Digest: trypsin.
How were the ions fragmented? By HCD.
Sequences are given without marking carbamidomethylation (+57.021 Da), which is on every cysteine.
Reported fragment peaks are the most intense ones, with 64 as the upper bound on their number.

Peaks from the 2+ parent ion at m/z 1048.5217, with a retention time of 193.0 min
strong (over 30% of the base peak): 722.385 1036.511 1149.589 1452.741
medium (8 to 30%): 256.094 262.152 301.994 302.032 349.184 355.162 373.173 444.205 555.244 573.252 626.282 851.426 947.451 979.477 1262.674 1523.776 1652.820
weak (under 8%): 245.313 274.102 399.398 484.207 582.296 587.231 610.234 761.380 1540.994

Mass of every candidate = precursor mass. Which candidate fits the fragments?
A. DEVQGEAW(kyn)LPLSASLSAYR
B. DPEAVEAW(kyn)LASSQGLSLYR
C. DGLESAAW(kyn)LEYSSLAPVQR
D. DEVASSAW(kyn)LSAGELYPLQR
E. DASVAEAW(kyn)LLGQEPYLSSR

E, namely DASVAEAW(kyn)LLGQEPYLSSR. Matches (b and y ions) = 0 for A, 0 for B, 6 for C, 0 for D and 16 for E.

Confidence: very likely
Explained peaks: y_2 +SR = 262.152 | y_3 +S = 349.184 | y_6 +PYL = 722.385 | y_7 +E = 851.426 | y_8 +Q = 979.477 | y_9 +G = 1036.511 | y_10 +L = 1149.589 | y_11 +L = 1262.674 | y_12 +W(kyn) = 1452.741 | y_13 +A = 1523.776 | y_14 +E = 1652.820 | b_3 +DAS = 274.102 | b_4 +V = 373.173 | b_5 +A = 444.205 | b_6 +E = 573.252 | b_9 +AW(kyn)L = 947.451 | b_3-18 = 256.094 | b_4-18 = 355.162 | b_6-18 = 555.244 | b_7-18 = 626.282